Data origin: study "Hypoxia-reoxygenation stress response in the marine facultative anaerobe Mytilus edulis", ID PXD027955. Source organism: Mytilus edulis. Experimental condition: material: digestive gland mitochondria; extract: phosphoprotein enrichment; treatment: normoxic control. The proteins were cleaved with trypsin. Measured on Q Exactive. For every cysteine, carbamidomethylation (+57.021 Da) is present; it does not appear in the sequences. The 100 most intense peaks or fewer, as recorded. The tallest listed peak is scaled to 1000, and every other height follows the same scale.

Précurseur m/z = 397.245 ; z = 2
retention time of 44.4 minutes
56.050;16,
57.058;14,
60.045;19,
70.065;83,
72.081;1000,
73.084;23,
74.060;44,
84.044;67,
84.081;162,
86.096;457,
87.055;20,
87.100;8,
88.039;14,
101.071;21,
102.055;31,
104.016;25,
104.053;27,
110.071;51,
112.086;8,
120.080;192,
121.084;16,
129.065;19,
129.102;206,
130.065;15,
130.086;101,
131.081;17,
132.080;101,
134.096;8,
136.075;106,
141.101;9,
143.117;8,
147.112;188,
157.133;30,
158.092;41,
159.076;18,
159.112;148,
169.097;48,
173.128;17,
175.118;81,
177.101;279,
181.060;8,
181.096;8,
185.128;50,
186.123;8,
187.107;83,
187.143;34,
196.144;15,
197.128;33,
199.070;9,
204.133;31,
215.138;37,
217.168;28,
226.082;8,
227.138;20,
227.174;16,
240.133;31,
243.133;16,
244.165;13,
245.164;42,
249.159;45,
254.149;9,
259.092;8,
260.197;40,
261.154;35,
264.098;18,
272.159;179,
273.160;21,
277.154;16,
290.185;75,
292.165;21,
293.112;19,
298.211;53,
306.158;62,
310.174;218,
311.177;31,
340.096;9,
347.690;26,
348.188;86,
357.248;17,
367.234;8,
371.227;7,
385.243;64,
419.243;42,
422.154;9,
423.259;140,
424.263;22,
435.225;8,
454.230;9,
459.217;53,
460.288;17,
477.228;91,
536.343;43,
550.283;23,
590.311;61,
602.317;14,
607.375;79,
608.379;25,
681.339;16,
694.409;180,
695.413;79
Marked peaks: y1 +K at 147.112; y2 +Y at 310.174; y3 +L at 423.259; y4 +I at 536.343; y5 +A at 607.375; y6 +S at 694.409; b2 +VS at 187.107; b4 +AI at 371.227; y1-H2O at 129.102; y1-NH3 at 130.086; y2-H2O at 292.165; b2-H2O at 169.097; b3-H2O at 240.133; a2 at 159.112; int. SA-CO at 131.081; int. AI-CO at 157.133; int. SA at 159.076; int. AI at 185.128; int. IL at 227.174; int. LY-CO at 249.159; int. SAI-H2O at 254.149; int. SAI at 272.159; int. LY at 277.154; int. AIL at 298.211; int. SAIL at 385.243; immonium S at 60.045; immonium V at 72.081; immonium K-NH3 at 84.081; immonium L/I at 86.096; immonium Y at 136.075; immonium V M+1 at 73.084; immonium L/I M+1 at 87.100; int. SAI M+1 at 273.160; y2 M+1 at 311.177; y3 M+1 at 424.263; y5 M+1 at 608.379; y6 M+1 at 695.413
Peptide: VSAILYK
Confidence in the match: firm
Not ruled out: none close
Modifications: none
Formula: C38H64N8O10
Explained intensity: 64%
Bonds covered: 6 of 6
Source protein: Integrin alpha second immunoglobulin-like domain-containing protein (MEDL_62711, A0A8S3UYC4)
Residues: 1540-1546